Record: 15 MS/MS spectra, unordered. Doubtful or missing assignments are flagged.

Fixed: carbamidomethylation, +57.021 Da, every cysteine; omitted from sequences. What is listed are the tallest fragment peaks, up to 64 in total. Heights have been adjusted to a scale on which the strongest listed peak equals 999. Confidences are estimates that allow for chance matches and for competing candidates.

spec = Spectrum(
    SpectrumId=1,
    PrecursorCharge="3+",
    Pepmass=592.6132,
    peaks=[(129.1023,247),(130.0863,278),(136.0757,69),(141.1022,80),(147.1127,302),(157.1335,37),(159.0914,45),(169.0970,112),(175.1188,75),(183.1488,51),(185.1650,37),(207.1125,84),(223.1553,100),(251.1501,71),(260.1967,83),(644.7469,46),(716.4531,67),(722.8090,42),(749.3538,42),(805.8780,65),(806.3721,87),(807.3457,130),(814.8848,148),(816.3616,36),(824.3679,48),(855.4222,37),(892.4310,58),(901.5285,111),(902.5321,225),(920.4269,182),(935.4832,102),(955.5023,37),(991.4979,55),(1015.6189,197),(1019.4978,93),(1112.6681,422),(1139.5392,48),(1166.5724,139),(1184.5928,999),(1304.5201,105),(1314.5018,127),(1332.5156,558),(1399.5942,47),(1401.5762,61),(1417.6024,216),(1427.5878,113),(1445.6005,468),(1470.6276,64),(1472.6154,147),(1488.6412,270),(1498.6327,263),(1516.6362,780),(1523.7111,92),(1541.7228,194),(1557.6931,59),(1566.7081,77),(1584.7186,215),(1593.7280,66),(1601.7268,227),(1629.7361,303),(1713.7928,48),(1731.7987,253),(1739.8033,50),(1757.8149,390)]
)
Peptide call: not identified
Observed mass: 1774.818 Da

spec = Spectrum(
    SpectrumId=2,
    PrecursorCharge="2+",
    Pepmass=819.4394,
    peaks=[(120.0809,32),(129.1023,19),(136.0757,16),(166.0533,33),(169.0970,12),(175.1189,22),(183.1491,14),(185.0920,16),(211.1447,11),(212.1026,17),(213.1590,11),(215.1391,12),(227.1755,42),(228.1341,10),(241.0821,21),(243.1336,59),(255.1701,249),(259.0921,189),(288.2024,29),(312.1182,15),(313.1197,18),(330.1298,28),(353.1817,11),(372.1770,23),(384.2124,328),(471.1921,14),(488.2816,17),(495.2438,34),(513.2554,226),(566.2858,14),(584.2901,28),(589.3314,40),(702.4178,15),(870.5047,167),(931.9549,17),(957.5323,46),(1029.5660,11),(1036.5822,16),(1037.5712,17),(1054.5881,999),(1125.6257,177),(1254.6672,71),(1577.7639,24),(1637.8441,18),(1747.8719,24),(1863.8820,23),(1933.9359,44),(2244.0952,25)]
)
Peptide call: (fo)-LLEEAPSPALTAELR
P(correct): 80%
Could also be: none found
Observed mass: 1636.864 Da
Peaks accounted for:
int(AP): 169.0970
y1: 175.1189
int(PS): 185.0920
int(LT): 215.1391
a2: 227.1755
int(EE-H2O): 241.0821
int(LE): 243.1336
b2: 255.1701
int(EE): 259.0921
y2: 288.2024
int(EEA-H2O): 312.1182
int(EEA): 330.1298
int(APSP): 353.1817
int(LEE): 372.1770
b3: 384.2124
y4: 488.2816
b4-H2O: 495.2438
b4: 513.2554
b5-H2O: 566.2858
b5: 584.2901
y5: 589.3314
y6: 702.4178
y8: 870.5047
y9: 957.5323
y10-H2O: 1036.5822
y10-NH3: 1037.5712
y10: 1054.5881
y11: 1125.6257
y12: 1254.6672

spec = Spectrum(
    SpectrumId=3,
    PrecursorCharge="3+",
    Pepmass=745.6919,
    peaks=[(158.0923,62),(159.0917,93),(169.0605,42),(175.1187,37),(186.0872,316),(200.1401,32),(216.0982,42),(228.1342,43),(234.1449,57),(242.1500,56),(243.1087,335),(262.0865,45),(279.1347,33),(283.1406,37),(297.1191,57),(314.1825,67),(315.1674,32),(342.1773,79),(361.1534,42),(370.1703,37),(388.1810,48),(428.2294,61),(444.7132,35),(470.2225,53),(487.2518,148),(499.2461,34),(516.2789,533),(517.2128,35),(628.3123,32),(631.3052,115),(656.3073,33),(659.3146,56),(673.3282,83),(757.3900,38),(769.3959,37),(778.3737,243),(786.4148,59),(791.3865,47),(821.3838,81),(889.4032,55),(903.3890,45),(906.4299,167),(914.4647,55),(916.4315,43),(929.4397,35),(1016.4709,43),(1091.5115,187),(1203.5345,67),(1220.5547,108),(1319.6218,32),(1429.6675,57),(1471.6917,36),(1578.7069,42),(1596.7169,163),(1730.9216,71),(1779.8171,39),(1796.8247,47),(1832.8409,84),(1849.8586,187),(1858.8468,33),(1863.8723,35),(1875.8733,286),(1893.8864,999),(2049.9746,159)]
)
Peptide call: NAGVPTVPGSDGLLQSTEEAVR + a potassium ion in place of a proton (+37.956 Da) (site open)
P(correct): 40%
Could also be: none found
Observed mass: 2234.054 Da
Peaks accounted for:
a2: 158.0923
b2-NH3: 169.0605
y1: 175.1187
b2: 186.0872
int(QS): 216.0982
int(AGV): 228.1342
int(LQ): 242.1500
b3: 243.1087
a4: 314.1825
b4: 342.1773
y7: 791.3865
b13: 1203.5345
y15-H2O: 1578.7069
y15: 1596.7169
y17-NH3: 1779.8171
y17: 1796.8247
y18-H2O: 1875.8733
y18: 1893.8864
y20: 2049.9746

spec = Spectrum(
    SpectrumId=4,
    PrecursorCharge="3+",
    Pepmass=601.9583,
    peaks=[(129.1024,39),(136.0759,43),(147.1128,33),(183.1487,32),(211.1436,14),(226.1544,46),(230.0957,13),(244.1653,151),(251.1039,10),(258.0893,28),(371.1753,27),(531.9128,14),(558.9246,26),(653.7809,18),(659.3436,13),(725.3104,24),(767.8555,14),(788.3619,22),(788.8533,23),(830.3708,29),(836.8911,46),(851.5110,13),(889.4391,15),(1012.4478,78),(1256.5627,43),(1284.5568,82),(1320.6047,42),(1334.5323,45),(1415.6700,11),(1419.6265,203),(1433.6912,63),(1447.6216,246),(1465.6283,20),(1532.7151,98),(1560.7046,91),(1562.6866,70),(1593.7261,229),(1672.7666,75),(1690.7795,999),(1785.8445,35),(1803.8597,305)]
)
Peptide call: LPCIYLVDSGGAYLPK with a calcium ion in place of two protons (+37.947 Da); the site is not settled
P(correct): 90%
Could also be: none found
Observed mass: 1802.853 Da
Peaks accounted for:
y1-H2O: 129.1024
Y immonium: 136.0759
y1: 147.1128
a2: 183.1487
b2: 211.1436
y2-H2O: 226.1544
int(PC-CO): 230.0957
y2: 244.1653
int(PC): 258.0893
b3: 371.1753
y14 3+: 531.9128
y14-H2O 2+: 788.3619
y14-NH3 2+: 788.8533
y15-H2O 2+: 836.8911
b8: 1012.4478
a12: 1256.5627
b12: 1284.5568
y12: 1320.6047
a13: 1419.6265
y13: 1433.6912
b13: 1447.6216
a14: 1532.7151
b14: 1560.7046
y14: 1593.7261
y15-H2O: 1672.7666
y15: 1690.7795
prec: 1803.8597

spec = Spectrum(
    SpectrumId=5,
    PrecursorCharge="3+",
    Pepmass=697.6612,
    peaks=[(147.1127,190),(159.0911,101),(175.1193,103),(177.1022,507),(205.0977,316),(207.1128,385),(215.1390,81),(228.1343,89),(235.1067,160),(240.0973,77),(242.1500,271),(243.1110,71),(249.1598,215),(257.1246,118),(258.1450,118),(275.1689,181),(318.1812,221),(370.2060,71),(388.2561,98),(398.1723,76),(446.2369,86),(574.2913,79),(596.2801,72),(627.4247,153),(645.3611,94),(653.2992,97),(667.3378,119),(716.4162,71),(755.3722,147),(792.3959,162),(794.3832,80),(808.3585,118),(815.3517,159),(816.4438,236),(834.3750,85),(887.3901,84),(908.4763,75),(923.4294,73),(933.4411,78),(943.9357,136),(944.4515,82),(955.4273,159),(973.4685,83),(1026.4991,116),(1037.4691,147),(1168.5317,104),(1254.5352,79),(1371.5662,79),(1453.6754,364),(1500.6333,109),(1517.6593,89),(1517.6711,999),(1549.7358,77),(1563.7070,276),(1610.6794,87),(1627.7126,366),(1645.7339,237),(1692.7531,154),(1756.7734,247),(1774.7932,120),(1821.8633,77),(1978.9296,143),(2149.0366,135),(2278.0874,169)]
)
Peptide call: GFLQQPDFVNMM(ox)QEIQK with a sodium ion in place of a proton (+21.982 Da) (unlocalised)
P(correct): 90%
Could also be: none found
Observed mass: 2089.962 Da
Peaks accounted for:
y1: 147.1127
a2: 177.1022
b2: 205.0977
int(LQ): 242.1500
int(QQ): 257.1246
y2-NH3: 258.1450
y2: 275.1689
b3: 318.1812
int(LQQ): 370.2060
y3: 388.2561
b4: 446.2369
b5: 574.2913
y5: 645.3611
y6: 792.3959
b7: 808.3585
y14 2+: 887.3901
y7: 923.4294
y15 2+: 943.9357
b8: 955.4273
y8: 1037.4691
b10: 1168.5317
y12-CH4SO: 1453.6754
y12-NH3: 1500.6333
y12: 1517.6711
y13-H2O: 1627.7126
y13: 1645.7339
y14-NH3: 1756.7734

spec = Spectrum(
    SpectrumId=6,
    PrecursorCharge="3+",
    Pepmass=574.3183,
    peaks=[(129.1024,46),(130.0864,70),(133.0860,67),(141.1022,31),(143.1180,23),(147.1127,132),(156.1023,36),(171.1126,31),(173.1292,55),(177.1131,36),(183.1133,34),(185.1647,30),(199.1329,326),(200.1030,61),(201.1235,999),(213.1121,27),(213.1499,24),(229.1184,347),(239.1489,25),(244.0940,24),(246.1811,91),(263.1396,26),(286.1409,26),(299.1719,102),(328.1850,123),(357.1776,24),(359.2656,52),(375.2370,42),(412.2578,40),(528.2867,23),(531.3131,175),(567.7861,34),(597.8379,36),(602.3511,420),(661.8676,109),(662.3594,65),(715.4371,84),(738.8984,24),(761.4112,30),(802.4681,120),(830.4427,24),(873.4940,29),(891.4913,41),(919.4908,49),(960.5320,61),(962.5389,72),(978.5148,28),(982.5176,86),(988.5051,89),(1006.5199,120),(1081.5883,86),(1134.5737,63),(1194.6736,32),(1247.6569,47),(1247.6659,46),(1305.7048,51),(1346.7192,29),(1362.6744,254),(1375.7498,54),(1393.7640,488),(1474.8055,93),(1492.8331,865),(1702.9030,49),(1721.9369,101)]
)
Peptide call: not identified
Observed mass: 1719.933 Da

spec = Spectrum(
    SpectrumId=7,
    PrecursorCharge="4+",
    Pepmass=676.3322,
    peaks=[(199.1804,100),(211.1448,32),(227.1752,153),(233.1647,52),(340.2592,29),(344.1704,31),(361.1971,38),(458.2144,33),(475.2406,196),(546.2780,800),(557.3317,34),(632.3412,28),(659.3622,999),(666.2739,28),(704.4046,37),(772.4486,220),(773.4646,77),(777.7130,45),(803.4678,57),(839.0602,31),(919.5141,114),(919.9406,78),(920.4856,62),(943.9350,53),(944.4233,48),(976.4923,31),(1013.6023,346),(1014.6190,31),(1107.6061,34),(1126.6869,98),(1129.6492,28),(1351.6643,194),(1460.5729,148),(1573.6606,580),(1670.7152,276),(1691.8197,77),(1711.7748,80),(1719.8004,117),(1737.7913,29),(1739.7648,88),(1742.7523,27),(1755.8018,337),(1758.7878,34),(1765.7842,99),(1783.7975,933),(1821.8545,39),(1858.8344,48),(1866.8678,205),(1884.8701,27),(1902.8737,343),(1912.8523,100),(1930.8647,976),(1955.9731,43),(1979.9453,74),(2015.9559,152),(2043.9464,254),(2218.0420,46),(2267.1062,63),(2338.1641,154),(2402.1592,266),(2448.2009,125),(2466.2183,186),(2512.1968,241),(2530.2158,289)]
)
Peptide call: TAQALM(ox)DFNREELPLFILANWR and a calcium ion in place of two protons (+37.947 Da), position not fixed by the fragments
P(correct): 90%
Could also be: none found
Observed mass: 2701.300 Da
Peaks accounted for:
int(IL-CO): 199.1804
int(LP): 211.1448
int(IL): 227.1752
y2-NH3: 344.1704
y2: 361.1971
y3-NH3: 458.2144
y3: 475.2406
y4: 546.2780
y5: 659.3622
b11 2+: 666.2739
y6: 772.4486
y18 3+: 777.7130
y7: 919.5141
y9: 1129.6492
prec 2+: 1351.6643
b12: 1460.5729
b13: 1573.6606
b14: 1670.7152
b15-CH4SO: 1719.8004
a15: 1755.8018
b15-H2O: 1765.7842
b15: 1783.7975
b16-CH4SO: 1866.8678
a16: 1902.8737
b16-H2O: 1912.8523
b16: 1930.8647
y15: 1955.9731
b17-CH4SO: 1979.9453
a17: 2015.9559
b17: 2043.9464
y17: 2218.0420
y19-CH4SO: 2338.1641
y19: 2402.1592
y20-CH4SO: 2466.2183
y20-H2O: 2512.1968
y20: 2530.2158

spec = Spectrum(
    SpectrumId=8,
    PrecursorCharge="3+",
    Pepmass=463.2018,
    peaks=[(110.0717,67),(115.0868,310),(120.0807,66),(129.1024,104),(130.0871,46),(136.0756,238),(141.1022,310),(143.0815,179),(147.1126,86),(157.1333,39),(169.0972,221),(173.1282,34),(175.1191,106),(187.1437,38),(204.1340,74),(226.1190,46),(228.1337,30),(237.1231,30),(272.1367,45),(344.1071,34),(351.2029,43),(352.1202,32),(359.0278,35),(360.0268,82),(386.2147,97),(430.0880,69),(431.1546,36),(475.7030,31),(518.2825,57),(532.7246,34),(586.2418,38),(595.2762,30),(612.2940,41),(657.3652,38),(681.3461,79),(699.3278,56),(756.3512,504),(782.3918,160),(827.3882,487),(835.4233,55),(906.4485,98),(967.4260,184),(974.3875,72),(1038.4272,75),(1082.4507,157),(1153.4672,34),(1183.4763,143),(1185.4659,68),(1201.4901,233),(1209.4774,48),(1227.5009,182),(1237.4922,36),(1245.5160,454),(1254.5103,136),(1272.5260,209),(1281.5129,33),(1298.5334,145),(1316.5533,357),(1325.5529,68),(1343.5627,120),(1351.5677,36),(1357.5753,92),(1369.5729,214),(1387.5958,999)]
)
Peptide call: AAYDNGTSAIPNR with a calcium ion in place of two protons (+37.947 Da); the site is not settled
P(correct): 90%
Could also be: none found
Observed mass: 1386.584 Da
Peaks accounted for:
a2: 115.0868
Y immonium: 136.0756
b2: 143.0815
y1: 175.1191
y2-NH3: 272.1367
y3: 386.2147
y10-H2O 2+: 532.7246
y6: 657.3652
y10: 1082.4507
y11-H2O: 1227.5009
y11: 1245.5160
y12-H2O: 1298.5334
y12: 1316.5533
prec: 1387.5958

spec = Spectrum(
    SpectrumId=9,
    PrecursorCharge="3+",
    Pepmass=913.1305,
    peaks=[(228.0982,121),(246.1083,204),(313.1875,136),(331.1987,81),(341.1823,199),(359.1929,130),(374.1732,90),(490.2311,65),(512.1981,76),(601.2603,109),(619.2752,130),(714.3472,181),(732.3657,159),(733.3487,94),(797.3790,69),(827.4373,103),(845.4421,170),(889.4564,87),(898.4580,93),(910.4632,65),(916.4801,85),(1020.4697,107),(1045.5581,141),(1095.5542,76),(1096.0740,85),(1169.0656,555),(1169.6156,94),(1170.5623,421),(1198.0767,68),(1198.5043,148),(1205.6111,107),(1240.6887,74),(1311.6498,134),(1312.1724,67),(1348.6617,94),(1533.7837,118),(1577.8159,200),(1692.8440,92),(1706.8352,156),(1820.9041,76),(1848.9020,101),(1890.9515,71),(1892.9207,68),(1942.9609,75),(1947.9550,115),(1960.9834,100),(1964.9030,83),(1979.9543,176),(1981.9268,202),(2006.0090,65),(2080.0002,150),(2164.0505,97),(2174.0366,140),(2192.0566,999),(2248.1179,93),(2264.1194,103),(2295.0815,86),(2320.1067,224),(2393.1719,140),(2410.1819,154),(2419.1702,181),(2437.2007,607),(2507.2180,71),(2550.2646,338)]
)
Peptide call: SGTIMELLAEDGKPVSVDTPLFVIAP with a potassium ion in place of a proton (+37.956 Da) (unlocalised)
P(correct): 40%
Could also be: none found
Observed mass: 2736.370 Da
Peaks accounted for:
b3-H2O: 228.0982
b3: 246.1083
a4: 331.1987
b4-H2O: 341.1823
b4: 359.1929
int(IME): 374.1732
b5: 490.2311
b6-H2O: 601.2603
b6: 619.2752
b7-H2O: 714.3472
b7: 732.3657
b8-H2O: 827.4373
b8: 845.4421
b9-H2O: 898.4580
b9: 916.4801
b11: 1198.5043
b25 2+: 1311.6498
y16: 1692.8440
y18: 1892.9207
b19-NH3: 1964.9030
b19: 1981.9268
y19: 2006.0090
a21: 2164.0505
b21-H2O: 2174.0366
b21: 2192.0566
y21: 2248.1179

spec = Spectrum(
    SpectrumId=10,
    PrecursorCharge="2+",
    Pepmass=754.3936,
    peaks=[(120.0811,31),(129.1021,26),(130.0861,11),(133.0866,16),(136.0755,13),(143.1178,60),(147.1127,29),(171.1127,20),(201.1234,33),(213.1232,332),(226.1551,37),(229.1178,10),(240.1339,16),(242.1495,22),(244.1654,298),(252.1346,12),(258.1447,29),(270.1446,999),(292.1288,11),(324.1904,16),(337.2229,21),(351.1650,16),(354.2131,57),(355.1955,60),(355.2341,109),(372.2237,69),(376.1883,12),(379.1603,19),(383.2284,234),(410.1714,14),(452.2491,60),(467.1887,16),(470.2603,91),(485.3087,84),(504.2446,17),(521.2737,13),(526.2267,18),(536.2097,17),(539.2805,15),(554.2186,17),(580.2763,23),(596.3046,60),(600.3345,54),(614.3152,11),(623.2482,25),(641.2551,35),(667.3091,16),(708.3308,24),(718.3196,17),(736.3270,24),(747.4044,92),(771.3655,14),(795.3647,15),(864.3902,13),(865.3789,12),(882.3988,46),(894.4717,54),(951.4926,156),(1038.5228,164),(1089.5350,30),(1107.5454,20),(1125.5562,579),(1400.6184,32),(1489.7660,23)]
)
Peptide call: (fo)-LAGISSGFFDLQPK
P(correct): 90%
Could also be: none found
Elemental formula: C70H106N16O21
Error: +0.5 ppm
Matched intensity: 89%
Observed mass: 1506.773 Da
Peaks accounted for:
F immonium: 120.0811
y1-H2O: 129.1021
y1-NH3: 130.0861
int(GI-CO): 143.1178
y1: 147.1127
int(GI): 171.1127
int(IS): 201.1234
b2: 213.1232
y2-H2O: 226.1551
int(DL): 229.1178
int(GIS-H2O): 240.1339
a3: 242.1495
y2: 244.1654
b3-H2O: 252.1346
int(GIS): 258.1447
b3: 270.1446
int(SGF): 292.1288
y3-H2O: 354.2131
y3-NH3: 355.1955
a4: 355.2341
y3: 372.2237
int(FDL): 376.1883
int(SSGF): 379.1603
b4: 383.2284
int(FFD): 410.1714
b5-H2O: 452.2491
int(GFFD): 467.1887
b5: 470.2603
y4: 485.3087
int(FDLQ): 504.2446
b6-H2O: 539.2805
b7-H2O: 596.3046
y5: 600.3345
b7: 614.3152
y6: 747.4044
y7: 894.4717
y8: 951.4926
y9: 1038.5228
y10-H2O: 1107.5454
y10: 1125.5562

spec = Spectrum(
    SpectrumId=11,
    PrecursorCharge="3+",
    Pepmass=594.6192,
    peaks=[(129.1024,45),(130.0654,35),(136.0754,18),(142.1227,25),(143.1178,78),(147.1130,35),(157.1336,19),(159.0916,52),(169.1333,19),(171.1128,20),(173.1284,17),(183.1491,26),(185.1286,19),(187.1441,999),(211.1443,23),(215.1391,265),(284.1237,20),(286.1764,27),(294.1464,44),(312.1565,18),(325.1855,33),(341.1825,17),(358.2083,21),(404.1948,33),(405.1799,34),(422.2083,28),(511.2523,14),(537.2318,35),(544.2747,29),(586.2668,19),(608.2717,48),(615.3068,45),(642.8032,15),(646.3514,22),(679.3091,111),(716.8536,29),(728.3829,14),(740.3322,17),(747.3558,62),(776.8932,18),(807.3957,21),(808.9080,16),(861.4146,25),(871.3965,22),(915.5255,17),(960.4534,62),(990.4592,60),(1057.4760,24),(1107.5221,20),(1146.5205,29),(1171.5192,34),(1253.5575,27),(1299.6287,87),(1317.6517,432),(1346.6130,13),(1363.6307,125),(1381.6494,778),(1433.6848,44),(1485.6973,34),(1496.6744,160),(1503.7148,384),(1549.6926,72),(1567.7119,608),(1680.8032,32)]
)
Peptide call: unassigned
Observed mass: 1780.836 Da

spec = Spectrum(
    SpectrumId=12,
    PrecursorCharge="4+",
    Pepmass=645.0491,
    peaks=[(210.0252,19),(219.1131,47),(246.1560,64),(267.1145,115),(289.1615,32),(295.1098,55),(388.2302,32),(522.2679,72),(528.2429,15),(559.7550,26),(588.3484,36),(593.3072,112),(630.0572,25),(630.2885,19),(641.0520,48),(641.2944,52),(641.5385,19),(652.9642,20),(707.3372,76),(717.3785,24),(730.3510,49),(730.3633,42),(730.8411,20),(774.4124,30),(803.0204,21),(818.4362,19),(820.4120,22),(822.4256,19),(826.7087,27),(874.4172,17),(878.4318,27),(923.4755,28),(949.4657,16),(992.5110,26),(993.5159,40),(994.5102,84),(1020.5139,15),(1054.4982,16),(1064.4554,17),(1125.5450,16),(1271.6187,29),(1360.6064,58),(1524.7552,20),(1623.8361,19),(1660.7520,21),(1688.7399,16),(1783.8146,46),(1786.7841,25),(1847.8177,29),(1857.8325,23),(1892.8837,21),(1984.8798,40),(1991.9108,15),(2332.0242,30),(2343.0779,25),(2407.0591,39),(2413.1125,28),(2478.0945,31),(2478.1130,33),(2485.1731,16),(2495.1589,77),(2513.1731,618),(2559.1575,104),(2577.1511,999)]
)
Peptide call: VANGEPLPLSQSEVPM(ox)SGHAFEAR and a calcium ion in place of two protons (+37.947 Da), position not fixed by the fragments
P(correct): 40%
Could also be: none found
Observed mass: 2576.167 Da
Peaks accounted for:
y2: 246.1560
y4: 522.2679
y10 2+: 559.7550
y5: 593.3072
y6: 730.3633
y22 3+: 803.0204
y23 3+: 826.7087
y8: 874.4172
b13: 1360.6064
b18-CH4SO: 1783.8146
b18: 1847.8177
b19: 1984.8798
y18-H2O: 1991.9108
b22: 2332.0242
y22-CH4SO: 2343.0779
y22: 2407.0591
y23: 2478.0945

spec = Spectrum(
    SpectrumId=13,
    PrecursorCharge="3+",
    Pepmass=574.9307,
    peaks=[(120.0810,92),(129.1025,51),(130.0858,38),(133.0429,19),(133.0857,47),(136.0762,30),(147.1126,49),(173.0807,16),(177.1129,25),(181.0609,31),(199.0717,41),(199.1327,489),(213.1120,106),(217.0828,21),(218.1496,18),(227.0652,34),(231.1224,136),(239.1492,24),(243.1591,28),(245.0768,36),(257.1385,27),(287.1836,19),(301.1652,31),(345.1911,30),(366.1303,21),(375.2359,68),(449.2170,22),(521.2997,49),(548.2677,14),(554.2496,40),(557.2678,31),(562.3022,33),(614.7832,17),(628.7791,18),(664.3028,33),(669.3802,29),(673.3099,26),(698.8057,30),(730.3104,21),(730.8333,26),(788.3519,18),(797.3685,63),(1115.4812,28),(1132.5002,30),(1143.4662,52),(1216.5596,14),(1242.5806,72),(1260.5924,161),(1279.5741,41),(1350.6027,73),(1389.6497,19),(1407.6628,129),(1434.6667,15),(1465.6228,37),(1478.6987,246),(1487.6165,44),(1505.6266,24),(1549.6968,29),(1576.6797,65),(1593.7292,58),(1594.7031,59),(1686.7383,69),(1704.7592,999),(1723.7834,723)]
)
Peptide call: EDAFFLAVTELACAK, carrying a potassium ion in place of a proton (+37.956 Da) at an undetermined site
P(correct): 90%
Could also be: none found
Observed mass: 1721.770 Da
Peaks accounted for:
F immonium: 120.0810
y1-H2O: 129.1025
y1-NH3: 130.0858
C(cam) immonium: 133.0429
y1: 147.1126
a2: 217.0828
y2: 218.1496
b2-H2O: 227.0652
b2: 245.0768
y4: 449.2170
y10-H2O 2+: 548.2677
y10 2+: 557.2678
y5: 562.3022
y14-H2O 2+: 788.3519
y14 2+: 797.3685
b10-H2O: 1143.4662
y11-H2O: 1242.5806
y11: 1260.5924
y12-H2O: 1389.6497
y12: 1407.6628
y13: 1478.6987
b13-H2O: 1487.6165
b13: 1505.6266
b14: 1576.6797
y14: 1593.7292

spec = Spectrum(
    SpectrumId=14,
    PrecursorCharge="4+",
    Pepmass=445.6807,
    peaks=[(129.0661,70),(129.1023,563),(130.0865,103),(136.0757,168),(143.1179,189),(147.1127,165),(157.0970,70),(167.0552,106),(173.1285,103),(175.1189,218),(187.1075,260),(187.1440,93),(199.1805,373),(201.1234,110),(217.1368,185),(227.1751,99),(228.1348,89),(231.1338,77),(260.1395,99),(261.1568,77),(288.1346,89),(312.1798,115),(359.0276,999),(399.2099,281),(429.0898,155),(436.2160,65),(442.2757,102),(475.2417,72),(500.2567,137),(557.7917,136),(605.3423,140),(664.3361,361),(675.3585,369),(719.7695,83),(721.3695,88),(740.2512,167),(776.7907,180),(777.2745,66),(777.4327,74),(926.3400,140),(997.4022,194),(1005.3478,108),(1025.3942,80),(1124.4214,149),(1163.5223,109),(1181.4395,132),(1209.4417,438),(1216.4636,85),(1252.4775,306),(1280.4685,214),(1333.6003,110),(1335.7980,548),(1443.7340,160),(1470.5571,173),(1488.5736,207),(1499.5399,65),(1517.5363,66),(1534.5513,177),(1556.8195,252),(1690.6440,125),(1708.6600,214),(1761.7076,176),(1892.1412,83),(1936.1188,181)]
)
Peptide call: AGVNASSDWVM(ox)ESMNK with a calcium ion in place of two protons (+37.947 Da); the site is not settled
P(correct): 70%
Could also be: AGVNASSDWVMESM(ox)NK with a calcium ion in place of two protons (+37.947 Da); the site is not settled, 20%
Localization is not certain.
Observed mass: 1778.694 Da
Peaks accounted for (first sequence):
b2: 129.0661
y1-H2O: 129.1023
y1-NH3: 130.0865
y1: 147.1127
b3: 228.1348
y2: 261.1568
y12 2+: 719.7695
b8: 740.2512
y13 2+: 776.7907
b9: 926.3400
a10: 997.4022
b10: 1025.3942
y10-CH4SO: 1216.4636
y10: 1280.4685
y13-CH4SO: 1488.5736
y13-H2O: 1534.5513
y15-H2O: 1690.6440
y15: 1708.6600

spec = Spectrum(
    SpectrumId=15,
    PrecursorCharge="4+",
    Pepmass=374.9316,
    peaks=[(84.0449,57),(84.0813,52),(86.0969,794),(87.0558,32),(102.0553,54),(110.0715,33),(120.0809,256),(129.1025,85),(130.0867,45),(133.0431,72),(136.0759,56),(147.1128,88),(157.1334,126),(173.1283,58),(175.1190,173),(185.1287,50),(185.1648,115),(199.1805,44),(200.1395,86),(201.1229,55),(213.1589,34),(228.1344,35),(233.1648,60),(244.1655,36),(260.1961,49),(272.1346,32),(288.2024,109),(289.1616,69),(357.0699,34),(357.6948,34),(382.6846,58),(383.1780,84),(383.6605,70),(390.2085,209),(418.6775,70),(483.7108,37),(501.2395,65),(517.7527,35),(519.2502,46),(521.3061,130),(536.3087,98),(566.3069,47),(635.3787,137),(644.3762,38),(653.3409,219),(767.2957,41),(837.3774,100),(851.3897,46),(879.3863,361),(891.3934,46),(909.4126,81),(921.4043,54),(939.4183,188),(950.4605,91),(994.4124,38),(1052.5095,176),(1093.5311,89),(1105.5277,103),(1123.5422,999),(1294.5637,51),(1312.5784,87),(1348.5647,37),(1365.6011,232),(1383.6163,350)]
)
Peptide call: LASINVENVETNR plus a calcium ion in place of two protons (+37.947 Da), site not determined
P(correct): 90%
Could also be: none found
Observed mass: 1495.697 Da
Peaks accounted for:
E-H2O immonium: 84.0449
L/I immonium: 86.0969
N immonium: 87.0558
E immonium: 102.0553
a2: 157.1334
y1: 175.1190
b2: 185.1287
a3: 244.1655
y2-NH3: 272.1346
y2: 289.1616
y3: 390.2085
y4-H2O: 501.2395
y4: 519.2502
a8: 851.3897
b8: 879.3863
y11-H2O: 1294.5637
y11: 1312.5784
y12-H2O: 1365.6011
y12: 1383.6163

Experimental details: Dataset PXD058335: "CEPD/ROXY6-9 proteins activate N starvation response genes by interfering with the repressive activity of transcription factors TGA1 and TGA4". organism=Arabidopsis thaliana. Digest: trypsin. Instrument of acquisition: Q Exactive HF. Peaks come from MaxQuant's processed lists, in which most multiply charged fragments are given as 1+.